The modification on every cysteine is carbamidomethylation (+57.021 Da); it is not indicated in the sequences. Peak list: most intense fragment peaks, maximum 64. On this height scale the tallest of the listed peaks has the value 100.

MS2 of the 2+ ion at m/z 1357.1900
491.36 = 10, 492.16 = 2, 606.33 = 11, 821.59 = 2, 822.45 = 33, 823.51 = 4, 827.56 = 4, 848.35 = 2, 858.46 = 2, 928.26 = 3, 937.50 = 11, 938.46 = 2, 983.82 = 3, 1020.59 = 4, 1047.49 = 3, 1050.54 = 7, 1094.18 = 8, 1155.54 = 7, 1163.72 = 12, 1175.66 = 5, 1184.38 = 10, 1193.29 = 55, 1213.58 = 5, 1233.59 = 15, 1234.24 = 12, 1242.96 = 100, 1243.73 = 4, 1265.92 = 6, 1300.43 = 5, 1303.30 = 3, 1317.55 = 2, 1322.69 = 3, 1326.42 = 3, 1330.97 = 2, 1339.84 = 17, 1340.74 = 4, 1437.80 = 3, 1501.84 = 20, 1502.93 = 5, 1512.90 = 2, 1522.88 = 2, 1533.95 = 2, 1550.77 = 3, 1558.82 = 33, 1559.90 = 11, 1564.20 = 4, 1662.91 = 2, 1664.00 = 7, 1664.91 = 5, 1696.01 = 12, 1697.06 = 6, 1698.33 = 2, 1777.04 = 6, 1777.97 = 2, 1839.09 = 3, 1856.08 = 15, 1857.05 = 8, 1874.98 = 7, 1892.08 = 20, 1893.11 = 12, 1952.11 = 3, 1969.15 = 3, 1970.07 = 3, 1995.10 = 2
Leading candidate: NDVPTFAICHGPQILIDTDDLK[Label:13C(6)15N(2)]GR[Label:13C(6)15N(4)] [confident]
Chemical formula: C105[13C]12H187N27[15N]6O38S
Error: -0.2 ppm
Bonds covered: 17 of 23
Protein match: Uncharacterized protein SAV1875 (SAV1875, P0A0K0)
Observed mass: 2712.365 Da
Order not fixed by the main ion series: P4-T5, P12-Q13, T18-D19, L21-R24
Matched peaks: 491.36 [y4]; 606.33 [y5]; 822.45 [y7]; 823.51 [y7 M+1]; 858.46 [b8]; 937.50 [y8]; 938.46 [y8 M+1]; 1020.59 [y18++]; 1050.54 [y9]; 1094.18 [y19++]; 1155.54 [b10]; 1163.72 [y10]; 1184.38 [y21-H2O++]; 1193.29 [y21++]; 1233.59 [y22-H2O++]; 1242.96 [y22++]; 1300.43 [y23++]; 1437.80 [b13]; 1501.84 [y13]; 1502.93 [y13 M+1]; 1550.77 [b14]; 1558.82 [y14]; 1559.90 [y14 M+1]; 1696.01 [y15]; 1697.06 [y15 M+1]; 1777.04 [b16]; 1777.97 [b16 M+1]; 1856.08 [y16]; 1857.05 [y16 M+1]; 1874.98 [b17-NH3]; 1892.08 [b17]; 1893.11 [b17 M+1]; 1952.11 [y17-NH3]; 1969.15 [y17]; 1970.07 [y17 M+1]

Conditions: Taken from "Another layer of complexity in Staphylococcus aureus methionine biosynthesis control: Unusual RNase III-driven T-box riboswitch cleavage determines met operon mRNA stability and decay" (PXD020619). Origin (species): Staphylococcus aureus subsp. aureus str. Newman. Experimental condition: strain: Newman; material: cells; medium: chemically defined medium without methionine; treatment: methionine addition after methionine deprivation; dose: 10 mM methionine. The digestion used trypsin. The fragment scans are low resolution (about ±0.5 m/z).